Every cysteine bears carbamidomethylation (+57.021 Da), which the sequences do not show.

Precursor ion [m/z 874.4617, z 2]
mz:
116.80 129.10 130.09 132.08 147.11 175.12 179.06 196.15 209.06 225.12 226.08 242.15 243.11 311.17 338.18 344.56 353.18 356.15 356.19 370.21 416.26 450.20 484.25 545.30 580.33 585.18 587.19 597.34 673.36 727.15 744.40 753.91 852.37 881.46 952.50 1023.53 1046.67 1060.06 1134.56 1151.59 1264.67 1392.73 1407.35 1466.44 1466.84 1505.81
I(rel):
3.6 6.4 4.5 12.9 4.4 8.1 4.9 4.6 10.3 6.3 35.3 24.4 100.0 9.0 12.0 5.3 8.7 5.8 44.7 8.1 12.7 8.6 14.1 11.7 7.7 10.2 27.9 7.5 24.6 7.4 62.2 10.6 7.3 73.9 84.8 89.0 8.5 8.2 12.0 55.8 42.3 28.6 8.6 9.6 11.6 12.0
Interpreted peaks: 175.12 y1 +R, 416.26 y3 +QI, 545.30 y4 +E, 673.36 y5 +Q, 744.40 y6 +A, 881.46 y7 +H, 952.50 y8 +A, 1023.53 y9 +A, 1151.59 y10 +Q, 1264.67 y11 +L, 1392.73 y12 +Q, 1505.81 y13 +L, 243.11 b2 +NQ, 356.19 b3 +L, 484.25 b4 +Q, 597.34 b5 +L, 1134.56 y10-17, 226.08 b2-17, 338.18 b3-18, 242.15 int. QL, 370.21 int. QLQ
Top hit: NQLQLQAAHAQEQIR
Chance of being right: 0.99
Alternatives: none close
Modified residues: none; Formula: C73H122N26O24; Mass error: -2.1 ppm; Intensity explained: 78%; Protein: Alpha-S1-casein (CSN1S1, P47710); Taxon: Homo sapiens; Order not shown by the fragments: N1-Q2, Q13-I14

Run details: Taxon: Homo sapiens. MS2 fragmentation method: HCD.